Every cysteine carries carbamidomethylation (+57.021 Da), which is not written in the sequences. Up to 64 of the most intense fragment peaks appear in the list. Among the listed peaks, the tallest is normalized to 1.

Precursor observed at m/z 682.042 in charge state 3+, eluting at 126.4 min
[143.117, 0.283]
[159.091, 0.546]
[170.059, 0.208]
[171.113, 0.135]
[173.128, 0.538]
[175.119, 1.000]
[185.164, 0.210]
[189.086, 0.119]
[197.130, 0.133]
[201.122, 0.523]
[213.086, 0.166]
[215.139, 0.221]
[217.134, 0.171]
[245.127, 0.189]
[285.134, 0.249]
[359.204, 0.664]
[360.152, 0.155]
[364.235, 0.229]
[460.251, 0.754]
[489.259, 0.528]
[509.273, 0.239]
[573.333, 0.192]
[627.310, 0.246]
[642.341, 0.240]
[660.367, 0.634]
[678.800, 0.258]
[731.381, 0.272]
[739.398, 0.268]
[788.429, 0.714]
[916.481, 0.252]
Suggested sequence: VTPDFATLLGLQQSLTPSR
Conf.: 90%
PTMs: none; Molecular formula: C91H150N24O29; Protein: Fe-S metabolism associated domain-containing protein (LOC100779254, I1KI20); Location: 185-203; Precursor neutral mass: 2043.104 Da
Fragment ions: 175.119 -> y(1); 460.251 -> y(4); 788.429 -> y(7); 359.204 -> y(3); 660.367 -> y(6); 173.128 -> a(2); 201.122 -> b(2); 143.117 -> int. LG-CO; 916.481 -> y(8); 215.139 -> int. TL; 573.333 -> y(5); 245.127 -> y(2)-NH3; 213.086 -> int. PD; 360.152 -> int. PDF; 171.113 -> int. LG; 197.130 -> int. TL-H2O

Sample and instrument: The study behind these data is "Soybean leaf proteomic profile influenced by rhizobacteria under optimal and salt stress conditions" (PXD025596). organism=Glycine max. The sample: material: leaf; setting: growth chamber, vermiculite; time: 28 days after planting. The enzyme used for digestion was trypsin. Acquisition was done on Q Exactive HF.